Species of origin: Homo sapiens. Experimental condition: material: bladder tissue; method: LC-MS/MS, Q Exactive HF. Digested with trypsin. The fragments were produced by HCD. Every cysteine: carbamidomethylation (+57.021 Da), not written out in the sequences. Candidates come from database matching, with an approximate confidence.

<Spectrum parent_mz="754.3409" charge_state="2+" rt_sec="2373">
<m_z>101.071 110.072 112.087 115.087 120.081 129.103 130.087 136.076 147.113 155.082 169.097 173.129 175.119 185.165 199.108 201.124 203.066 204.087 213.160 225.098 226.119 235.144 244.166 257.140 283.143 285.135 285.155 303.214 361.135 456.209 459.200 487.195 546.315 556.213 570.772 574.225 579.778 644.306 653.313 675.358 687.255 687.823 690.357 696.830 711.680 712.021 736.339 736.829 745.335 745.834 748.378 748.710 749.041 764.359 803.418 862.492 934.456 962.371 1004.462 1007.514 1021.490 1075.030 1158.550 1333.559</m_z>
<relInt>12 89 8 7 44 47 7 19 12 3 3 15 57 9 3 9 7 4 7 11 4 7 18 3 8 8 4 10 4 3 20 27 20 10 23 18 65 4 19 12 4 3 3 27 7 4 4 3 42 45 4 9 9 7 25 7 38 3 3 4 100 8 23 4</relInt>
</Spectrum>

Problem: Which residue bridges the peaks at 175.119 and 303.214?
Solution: The separation is 128.095, consistent with lysine (K) at residue mass 128.095.

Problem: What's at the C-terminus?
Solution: Arginine (R).

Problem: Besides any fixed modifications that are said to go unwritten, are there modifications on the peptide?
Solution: None.

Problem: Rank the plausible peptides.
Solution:
* DSFHSMQEGWKR, 99%

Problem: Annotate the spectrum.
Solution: Imm-Q (101.071) | Imm-H (110.072) | Imm-R-NH3 (112.087) | Imm-F (120.081) | y1 (175.119) | b2 (203.066) | int HS (225.098) | int FH-CO (257.140) | int FH (285.135) | y2 (303.214) | a4 (459.200) | b4 (487.195) | y4 (546.315) | b5-H2O (556.213) | y9-H2O^2 (570.772) | b5 (574.225) | y9^2 (579.778) | y10-H2O^2 (644.306) | y10^2 (653.313) | y5 (675.358) | b6-H2O (687.255) | y11-H2O^2 (687.823) | y11^2 (696.830) | prec-H2O^2 (745.335) | prec-NH3^2 (745.834) | y6 (803.418) | y7 (934.456) | b8 (962.371) | y8-NH3 (1004.462) | y8 (1021.490) | y9 (1158.550) | b11 (1333.559)